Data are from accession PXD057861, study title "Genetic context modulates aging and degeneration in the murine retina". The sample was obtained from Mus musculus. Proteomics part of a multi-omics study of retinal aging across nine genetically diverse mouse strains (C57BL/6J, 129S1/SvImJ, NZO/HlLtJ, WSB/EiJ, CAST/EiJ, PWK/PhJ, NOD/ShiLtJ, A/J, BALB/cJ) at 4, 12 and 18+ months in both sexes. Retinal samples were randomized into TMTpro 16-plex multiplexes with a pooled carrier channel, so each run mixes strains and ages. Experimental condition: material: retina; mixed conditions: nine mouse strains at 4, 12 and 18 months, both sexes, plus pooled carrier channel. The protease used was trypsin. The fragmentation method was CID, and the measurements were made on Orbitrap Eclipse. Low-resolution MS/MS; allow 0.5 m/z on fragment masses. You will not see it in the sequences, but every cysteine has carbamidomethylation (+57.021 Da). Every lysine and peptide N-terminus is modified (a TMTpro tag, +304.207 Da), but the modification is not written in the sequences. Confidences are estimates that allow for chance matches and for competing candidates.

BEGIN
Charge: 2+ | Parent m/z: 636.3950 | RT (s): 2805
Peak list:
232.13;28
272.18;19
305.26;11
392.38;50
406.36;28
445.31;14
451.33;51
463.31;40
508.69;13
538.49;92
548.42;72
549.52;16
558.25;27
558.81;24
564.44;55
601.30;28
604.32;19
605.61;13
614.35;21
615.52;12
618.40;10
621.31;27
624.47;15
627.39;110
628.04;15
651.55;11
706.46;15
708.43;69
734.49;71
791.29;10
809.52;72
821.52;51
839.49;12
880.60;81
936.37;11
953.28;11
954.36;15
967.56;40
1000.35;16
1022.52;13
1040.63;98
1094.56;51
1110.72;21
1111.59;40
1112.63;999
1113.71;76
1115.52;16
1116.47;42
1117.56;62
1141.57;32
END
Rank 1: SATGLSK [near certain]
Error: +1.0 ppm
Share of listed intensity explained: 28%
Backbone bonds with an ion: 6 of 6
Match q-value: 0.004
Specificity: one end was not made by the enzyme
Peak annotations: precursor-H2O++ (627.39), y2 (538.49), y6 (880.60), y5 (809.52), b5 (734.49), y4 (708.43), b3 (564.44), b6 (821.52), y1 (451.33), b1 (392.38), b2 (463.31), b4 (621.31)